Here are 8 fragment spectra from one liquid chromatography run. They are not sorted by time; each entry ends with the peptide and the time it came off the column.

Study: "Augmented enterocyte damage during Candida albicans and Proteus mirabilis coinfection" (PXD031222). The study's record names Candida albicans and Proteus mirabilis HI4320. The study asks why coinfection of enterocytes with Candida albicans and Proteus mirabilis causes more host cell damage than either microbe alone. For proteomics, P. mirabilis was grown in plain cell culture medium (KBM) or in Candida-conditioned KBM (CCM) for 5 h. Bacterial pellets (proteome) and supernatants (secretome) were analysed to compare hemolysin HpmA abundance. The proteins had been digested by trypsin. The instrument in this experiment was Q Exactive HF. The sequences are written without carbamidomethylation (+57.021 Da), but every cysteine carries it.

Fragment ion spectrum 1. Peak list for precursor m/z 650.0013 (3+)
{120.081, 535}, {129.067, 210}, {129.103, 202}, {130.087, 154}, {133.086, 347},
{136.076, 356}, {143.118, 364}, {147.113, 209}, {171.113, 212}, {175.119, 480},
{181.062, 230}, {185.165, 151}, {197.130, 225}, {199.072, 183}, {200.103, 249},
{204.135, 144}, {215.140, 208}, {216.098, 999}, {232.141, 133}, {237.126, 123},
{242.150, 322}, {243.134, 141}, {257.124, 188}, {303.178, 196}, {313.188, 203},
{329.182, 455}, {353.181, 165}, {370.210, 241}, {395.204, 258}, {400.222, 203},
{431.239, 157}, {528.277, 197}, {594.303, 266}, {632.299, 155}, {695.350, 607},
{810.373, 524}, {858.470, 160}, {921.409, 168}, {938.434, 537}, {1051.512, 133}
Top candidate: SQLAQLQQLQDTYQQR (very strong)
Assignments:
ion	m/z
imm Y	136.076
y1	175.119
b2-NH3	199.072
internal AQ	200.103
b2	216.098
internal QL	242.150
internal QQ	257.124
y2	303.178
internal QLA	313.188
b3	329.182
internal QLQ	370.210
b4	400.222
y3	431.239
b5	528.277
y4	594.303
y5	695.350
y6	810.373
y7-NH3	921.409
y7	938.434
y8	1051.512
Eluted at 96.5 min

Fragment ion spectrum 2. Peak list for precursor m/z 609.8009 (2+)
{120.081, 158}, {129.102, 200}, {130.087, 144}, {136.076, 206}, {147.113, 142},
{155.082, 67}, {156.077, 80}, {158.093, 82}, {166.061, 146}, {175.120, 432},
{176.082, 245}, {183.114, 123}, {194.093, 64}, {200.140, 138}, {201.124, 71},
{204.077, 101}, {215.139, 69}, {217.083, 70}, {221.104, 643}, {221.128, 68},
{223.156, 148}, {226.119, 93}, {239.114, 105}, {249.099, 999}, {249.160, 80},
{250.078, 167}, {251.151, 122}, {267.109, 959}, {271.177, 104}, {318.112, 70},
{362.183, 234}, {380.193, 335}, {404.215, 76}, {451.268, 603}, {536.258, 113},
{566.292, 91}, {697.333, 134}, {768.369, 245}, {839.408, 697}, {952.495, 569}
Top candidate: EHLAAMDYLR (very strong)
Assignments:
ion	m/z
imm Y	136.076
y1-NH3	158.093
y1	175.120
internal HL-CO	223.156
a2	239.114
b2-H2O	249.099
internal HL	251.151
b2	267.109
y2-NH3	271.177
internal AMD	318.112
b3-H2O	362.183
b3	380.193
y3	451.268
y4	566.292
y5	697.333
y6	768.369
y7	839.408
y8	952.495
Eluted at 59.9 min

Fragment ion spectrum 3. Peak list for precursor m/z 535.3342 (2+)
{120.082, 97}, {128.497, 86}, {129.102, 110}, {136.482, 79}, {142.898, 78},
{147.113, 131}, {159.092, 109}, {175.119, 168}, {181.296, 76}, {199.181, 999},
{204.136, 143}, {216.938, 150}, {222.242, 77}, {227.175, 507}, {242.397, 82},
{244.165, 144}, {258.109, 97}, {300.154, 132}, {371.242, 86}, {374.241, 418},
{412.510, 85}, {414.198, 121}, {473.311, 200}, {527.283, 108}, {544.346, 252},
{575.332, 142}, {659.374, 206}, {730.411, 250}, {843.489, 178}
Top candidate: ILIADAVGLGK (very strong)
Assignments:
ion	m/z
y1-H2O	129.102
y1	147.113
a2	199.181
y2	204.136
b2	227.175
internal ADA	258.109
internal IAD	300.154
y4	374.241
y5	473.311
y6	544.346
y7	659.374
y8	730.411
y9	843.489
Eluted at 98.0 min

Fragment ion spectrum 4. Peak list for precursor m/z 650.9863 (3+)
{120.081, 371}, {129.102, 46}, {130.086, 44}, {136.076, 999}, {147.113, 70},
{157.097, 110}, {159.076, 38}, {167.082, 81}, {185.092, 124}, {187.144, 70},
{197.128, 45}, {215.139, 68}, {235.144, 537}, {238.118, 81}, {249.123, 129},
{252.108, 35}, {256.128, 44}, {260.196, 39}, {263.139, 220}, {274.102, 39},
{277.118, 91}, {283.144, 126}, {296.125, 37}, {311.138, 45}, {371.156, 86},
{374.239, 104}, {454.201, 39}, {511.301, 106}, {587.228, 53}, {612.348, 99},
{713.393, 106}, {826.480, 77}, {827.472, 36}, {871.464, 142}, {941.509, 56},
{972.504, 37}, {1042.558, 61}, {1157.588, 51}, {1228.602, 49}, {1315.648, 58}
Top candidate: VYFEPSADTDLTTHNLK (very strong)
Assignments:
ion	m/z
imm F	120.081
y1-H2O	129.102
y1-NH3	130.086
imm Y	136.076
y1	147.113
internal PS-CO	157.097
internal SA	159.076
internal PS-H2O	167.082
internal PS	185.092
internal LT-CO	187.144
internal LT-H2O	197.128
internal LT	215.139
a2	235.144
internal PSA-H2O	238.118
internal FE-CO	249.123
internal HN	252.108
internal PSA	256.128
y2	260.196
b2	263.139
internal SAD	274.102
internal FE	277.118
internal YF-CO	283.144
internal YF	311.138
internal PSAD	371.156
y3	374.239
y4	511.301
internal PSADTD	587.228
y5	612.348
y6	713.393
y7	826.480
y8	941.509
y9	1042.558
y10	1157.588
y11	1228.602
y12	1315.648
Eluted at 72.9 min

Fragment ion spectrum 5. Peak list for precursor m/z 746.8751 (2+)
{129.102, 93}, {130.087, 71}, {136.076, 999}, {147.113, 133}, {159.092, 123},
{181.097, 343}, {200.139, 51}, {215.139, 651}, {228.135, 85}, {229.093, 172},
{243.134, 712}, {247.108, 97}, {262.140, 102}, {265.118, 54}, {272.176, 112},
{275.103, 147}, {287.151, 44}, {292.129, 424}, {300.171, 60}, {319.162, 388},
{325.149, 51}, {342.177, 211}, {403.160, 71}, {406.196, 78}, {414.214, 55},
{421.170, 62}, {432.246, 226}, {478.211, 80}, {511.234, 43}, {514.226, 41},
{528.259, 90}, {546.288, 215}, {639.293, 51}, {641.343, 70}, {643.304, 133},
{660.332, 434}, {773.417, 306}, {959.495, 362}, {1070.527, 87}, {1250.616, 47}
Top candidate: LEYQWINNIGDK (very strong)
Assignments:
ion	m/z
y1-H2O	129.102
y1-NH3	130.087
imm Y	136.076
y1	147.113
imm W	159.092
internal IN-CO	200.139
a2	215.139
internal IN	228.135
internal NN	229.093
b2	243.134
y2	262.140
internal WI-CO	272.176
internal YQ	292.129
internal WI	300.171
y3	319.162
internal INN	342.177
internal EYQ-H2O	403.160
b3	406.196
internal WIN	414.214
internal EYQ	421.170
y4	432.246
internal YQW	478.211
internal WINN	528.259
y5	546.288
y6-NH3	643.304
y6	660.332
y7	773.417
y8	959.495
y9-NH3	1070.527
y10	1250.616
Eluted at 108.8 min

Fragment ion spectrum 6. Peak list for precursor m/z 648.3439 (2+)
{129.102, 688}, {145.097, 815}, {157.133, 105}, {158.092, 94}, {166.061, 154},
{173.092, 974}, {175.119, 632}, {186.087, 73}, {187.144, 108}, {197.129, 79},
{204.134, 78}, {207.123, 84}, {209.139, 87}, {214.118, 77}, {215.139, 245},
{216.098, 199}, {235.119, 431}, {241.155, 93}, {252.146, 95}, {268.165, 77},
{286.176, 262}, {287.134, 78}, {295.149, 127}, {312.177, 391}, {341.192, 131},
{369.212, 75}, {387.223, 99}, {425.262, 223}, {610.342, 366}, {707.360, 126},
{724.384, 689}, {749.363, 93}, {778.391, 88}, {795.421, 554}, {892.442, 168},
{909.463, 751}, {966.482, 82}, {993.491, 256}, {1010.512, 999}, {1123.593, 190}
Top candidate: TAITNANGQIHR (very strong)
Assignments:
ion	m/z
a2	145.097
y1-NH3	158.092
b2	173.092
y1	175.119
internal NA	186.087
internal IT-CO	187.144
internal IT-H2O	197.129
internal IT	215.139
internal TN	216.098
b3-H2O	268.165
b3	286.176
internal TNA	287.134
y2-NH3	295.149
y2	312.177
b4-H2O	369.212
b4	387.223
y3	425.262
y5	610.342
y6-NH3	707.360
y6	724.384
y7-NH3	778.391
y7	795.421
y8-NH3	892.442
y8	909.463
y9-NH3	993.491
y9	1010.512
y10	1123.593
Eluted at 19.9 min

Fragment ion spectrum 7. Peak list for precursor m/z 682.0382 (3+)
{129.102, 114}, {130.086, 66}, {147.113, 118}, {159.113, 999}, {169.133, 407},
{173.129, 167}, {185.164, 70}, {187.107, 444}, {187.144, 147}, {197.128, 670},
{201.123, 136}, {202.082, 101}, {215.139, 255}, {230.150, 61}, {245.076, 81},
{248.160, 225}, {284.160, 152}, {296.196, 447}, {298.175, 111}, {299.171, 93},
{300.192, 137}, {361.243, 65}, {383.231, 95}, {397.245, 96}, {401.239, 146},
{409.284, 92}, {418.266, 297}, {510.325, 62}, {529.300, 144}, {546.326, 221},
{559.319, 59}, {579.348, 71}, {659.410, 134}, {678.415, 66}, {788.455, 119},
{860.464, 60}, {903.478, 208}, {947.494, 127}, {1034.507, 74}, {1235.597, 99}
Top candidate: SVLTPVVISNMDEIQGLTK (very strong)
Assignments:
ion	m/z
y1-H2O	129.102
y1-NH3	130.086
y1	147.113
a2	159.113
internal PV-CO	169.133
b2	187.107
internal LT-CO	187.144
internal PV	197.128
y4-NH3++	201.123
internal SN	202.082
internal LT	215.139
y2-H2O	230.150
internal DE	245.076
y2	248.160
internal PVV	296.196
internal TPV	298.175
internal IQG	299.171
b3	300.192
y3	361.243
b4-H2O	383.231
internal TPVV	397.245
b4	401.239
internal PVVI	409.284
y4	418.266
y5-NH3	529.300
y5	546.326
b6-H2O	579.348
y6	659.410
b7-H2O	678.415
y7	788.455
y8	903.478
y11	1235.597
Eluted at 153.2 min

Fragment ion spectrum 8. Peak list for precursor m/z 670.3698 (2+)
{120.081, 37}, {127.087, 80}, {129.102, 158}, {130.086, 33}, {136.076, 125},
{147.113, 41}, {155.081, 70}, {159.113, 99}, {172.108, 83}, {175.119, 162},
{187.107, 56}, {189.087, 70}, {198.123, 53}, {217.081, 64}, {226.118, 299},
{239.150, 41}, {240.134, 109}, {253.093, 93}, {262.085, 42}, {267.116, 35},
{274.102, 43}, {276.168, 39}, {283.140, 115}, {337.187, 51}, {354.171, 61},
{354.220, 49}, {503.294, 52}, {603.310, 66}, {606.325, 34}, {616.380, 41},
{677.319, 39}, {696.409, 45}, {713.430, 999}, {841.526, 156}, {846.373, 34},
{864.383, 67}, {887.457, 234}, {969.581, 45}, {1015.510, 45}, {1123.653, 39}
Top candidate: SEGPQKPLSQLR (very strong)
Assignments:
ion	m/z
internal GP-CO	127.087
internal GP	155.081
y1	175.119
a2	189.087
internal PQ-CO	198.123
b2	217.081
internal PQ	226.118
b3	274.102
internal GPQ	283.140
b7-NH3++	354.171
y4	503.294
y5	616.380
y6-NH3	696.409
y6	713.430
y7	841.526
y8	969.581
y10	1123.653
Eluted at 23.5 min